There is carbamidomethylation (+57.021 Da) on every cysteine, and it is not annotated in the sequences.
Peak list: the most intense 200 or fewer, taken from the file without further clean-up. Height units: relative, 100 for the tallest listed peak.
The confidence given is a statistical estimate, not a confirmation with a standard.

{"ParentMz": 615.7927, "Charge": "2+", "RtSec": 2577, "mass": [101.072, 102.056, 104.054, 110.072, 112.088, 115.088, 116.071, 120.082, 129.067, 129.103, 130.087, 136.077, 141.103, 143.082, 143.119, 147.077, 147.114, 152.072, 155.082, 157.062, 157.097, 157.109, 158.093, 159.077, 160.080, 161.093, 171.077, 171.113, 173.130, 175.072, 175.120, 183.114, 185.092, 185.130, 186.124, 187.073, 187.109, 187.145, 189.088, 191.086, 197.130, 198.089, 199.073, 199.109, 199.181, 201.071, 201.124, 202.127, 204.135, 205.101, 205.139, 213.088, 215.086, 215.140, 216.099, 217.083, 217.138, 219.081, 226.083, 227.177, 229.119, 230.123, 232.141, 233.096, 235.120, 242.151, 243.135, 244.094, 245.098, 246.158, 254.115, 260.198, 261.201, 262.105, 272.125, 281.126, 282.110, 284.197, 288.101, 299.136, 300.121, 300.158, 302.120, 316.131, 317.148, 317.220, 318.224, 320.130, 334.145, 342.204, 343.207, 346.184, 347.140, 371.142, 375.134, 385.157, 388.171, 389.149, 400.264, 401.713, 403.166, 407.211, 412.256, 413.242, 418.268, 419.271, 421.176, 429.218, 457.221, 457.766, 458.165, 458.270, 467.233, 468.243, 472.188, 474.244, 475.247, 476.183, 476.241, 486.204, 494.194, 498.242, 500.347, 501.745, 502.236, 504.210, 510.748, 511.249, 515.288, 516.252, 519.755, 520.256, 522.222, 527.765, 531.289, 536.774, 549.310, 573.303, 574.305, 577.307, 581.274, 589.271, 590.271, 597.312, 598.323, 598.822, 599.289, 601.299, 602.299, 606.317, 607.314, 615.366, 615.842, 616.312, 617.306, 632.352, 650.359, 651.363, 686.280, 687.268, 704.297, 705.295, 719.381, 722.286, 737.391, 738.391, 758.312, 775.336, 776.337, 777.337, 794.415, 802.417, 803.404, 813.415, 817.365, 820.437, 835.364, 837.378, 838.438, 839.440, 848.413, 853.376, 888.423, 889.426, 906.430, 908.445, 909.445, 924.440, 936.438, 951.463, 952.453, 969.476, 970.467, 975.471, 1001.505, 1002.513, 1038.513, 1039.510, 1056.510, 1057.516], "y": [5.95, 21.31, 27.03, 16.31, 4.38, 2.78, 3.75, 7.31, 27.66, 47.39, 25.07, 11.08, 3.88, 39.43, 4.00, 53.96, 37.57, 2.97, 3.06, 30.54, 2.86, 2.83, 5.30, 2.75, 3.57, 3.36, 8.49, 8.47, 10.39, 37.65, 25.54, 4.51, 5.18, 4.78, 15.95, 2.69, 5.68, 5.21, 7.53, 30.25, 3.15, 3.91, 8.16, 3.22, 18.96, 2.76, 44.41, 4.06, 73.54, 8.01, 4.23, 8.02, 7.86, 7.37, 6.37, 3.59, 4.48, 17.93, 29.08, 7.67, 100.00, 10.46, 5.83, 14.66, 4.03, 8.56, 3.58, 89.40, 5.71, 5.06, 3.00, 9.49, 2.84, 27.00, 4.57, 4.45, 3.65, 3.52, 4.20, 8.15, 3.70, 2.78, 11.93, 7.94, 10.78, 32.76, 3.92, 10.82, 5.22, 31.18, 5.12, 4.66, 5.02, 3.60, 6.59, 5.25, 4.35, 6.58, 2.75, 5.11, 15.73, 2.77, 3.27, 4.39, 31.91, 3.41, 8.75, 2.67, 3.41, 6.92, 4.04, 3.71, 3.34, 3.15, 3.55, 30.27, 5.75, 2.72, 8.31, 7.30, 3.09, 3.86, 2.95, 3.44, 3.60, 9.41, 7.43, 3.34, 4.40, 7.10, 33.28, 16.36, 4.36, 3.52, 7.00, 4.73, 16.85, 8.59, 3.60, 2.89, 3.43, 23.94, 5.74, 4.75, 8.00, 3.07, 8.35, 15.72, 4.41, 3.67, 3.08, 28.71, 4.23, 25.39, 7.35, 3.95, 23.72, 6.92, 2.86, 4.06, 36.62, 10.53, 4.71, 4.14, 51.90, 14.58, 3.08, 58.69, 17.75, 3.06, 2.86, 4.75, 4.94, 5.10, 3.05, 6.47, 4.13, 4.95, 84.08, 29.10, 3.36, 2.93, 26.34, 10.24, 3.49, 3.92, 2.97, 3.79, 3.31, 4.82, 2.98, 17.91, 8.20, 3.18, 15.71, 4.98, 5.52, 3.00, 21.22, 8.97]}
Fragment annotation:
imm(M) 104.054
y1-H2O 129.103
y1-NH3 130.087
IG-CO internal 143.119
a2 147.077
y1 147.114
b2-H2O 157.062
TS-CO internal 161.093
TS-H2O internal 171.077
IG internal 171.113
b2 175.072
y2-H2O 186.124
y2-NH3 187.109
TI-CO internal 187.145
TS internal 189.088
SM-CO internal 191.086
TI-H2O internal 197.130
SM-H2O internal 201.071
y2 204.135
MT-CO internal 205.101
y2 13C 205.139
MT-H2O internal 215.086
TI internal 215.140
SM internal 219.081
MT internal 233.096
b3-H2O 244.094
b3-H2O 13C 245.098
b3 262.105
SMT-H2O internal 302.120
y3 317.220
y3 13C 318.224
SMT internal 320.130
TMT internal 334.145
MTI internal 346.184
b4-H2O 375.134
y4 418.268
y4 13C 419.271
MTST internal 421.176
b5-H2O 476.183
y9-H2O^2+ 476.241
b5 494.194
y10-H2O^2+ 519.755
y10-H2O^2+ 13C 520.256
y5 549.310
y6-H2O 632.352
y6 650.359
y6 13C 651.363
y7-H2O 719.381
y7 737.391
y7 13C 738.391
y8 838.438
y8 13C 839.440
y9-H2O 951.463
y9-NH3 952.453
y9 969.476
y10 1056.510
y10 13C 1057.516
Possible sequences: {"SSSMTSTMTIGK": "99%"}
Formula: C48H87N13O20S2; Calculated monoisotopic mass: 1229.5632 Da; Precursor error: +6.2 ppm; Matched intensity: 47%; Backbone bonds with an ion: 10 of 11; Order taken from the database: none

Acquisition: The specimen is from Homo sapiens. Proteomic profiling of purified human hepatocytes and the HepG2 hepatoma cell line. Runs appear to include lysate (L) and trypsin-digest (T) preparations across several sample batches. Sample details: method: Q Exactive, LC-MS/MS. Proteolysis: trypsin. Fragmented by HCD.